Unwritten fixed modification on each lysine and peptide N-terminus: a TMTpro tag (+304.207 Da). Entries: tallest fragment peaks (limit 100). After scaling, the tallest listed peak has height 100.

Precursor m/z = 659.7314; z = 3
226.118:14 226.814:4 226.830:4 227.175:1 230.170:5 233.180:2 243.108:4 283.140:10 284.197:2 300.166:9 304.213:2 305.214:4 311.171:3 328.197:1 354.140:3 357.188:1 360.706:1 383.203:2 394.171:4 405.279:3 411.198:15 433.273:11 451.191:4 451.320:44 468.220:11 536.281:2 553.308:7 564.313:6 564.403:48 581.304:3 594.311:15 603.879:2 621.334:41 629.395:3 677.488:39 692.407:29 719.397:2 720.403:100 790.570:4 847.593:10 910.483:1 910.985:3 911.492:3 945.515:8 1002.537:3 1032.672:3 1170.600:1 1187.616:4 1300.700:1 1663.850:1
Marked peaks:
226.118: internal-PQ
227.175: internal-II
243.108: internal-GQG
283.140: internal-PQG
284.197: internal-GII
305.214: whole tag
405.279: a_1
411.198: internal-PQGQ
433.273: b_1
451.320: y_1
468.220: internal-PQGQG
564.313: b_2
564.403: y_2
581.304: internal-PQGQGI
621.334: b_3
629.395: y_9^2
677.488: y_3
692.407: a_4
720.403: b_4
790.570: y_4
847.593: y_5
945.515: b_6
1002.537: b_7
1032.672: y_7
1187.616: b_9
1300.700: b_10
Proposed sequence: QMGVPQGQGIIIK
Assignment confidence: 99%
PTMs: only the fixed ones | Formula: C76[13C]14H155N19[15N]4O23S | Monoisotopic mass: 1976.1738 Da | Error: -0.7 ppm | Share of listed intensity explained: 83% | Source protein: Uncharacterized protein (Bd0147, Q6MRE0) | Location: 289-301 | Organism: Bdellovibrio bacteriovorus | Precursor neutral mass: 1976.172 Da

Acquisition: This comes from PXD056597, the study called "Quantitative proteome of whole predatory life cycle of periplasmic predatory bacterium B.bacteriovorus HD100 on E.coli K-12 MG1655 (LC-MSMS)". The sample was obtained from Bdellovibrio bacteriovorus HD100. Sample conditions: strain: HD100 and K-12 MG1655; material: cell pellet; genotype: wild type; medium: Ca/HEPES buffer. The sample was digested using trypsin. Instrument | Orbitrap Fusion Lumos.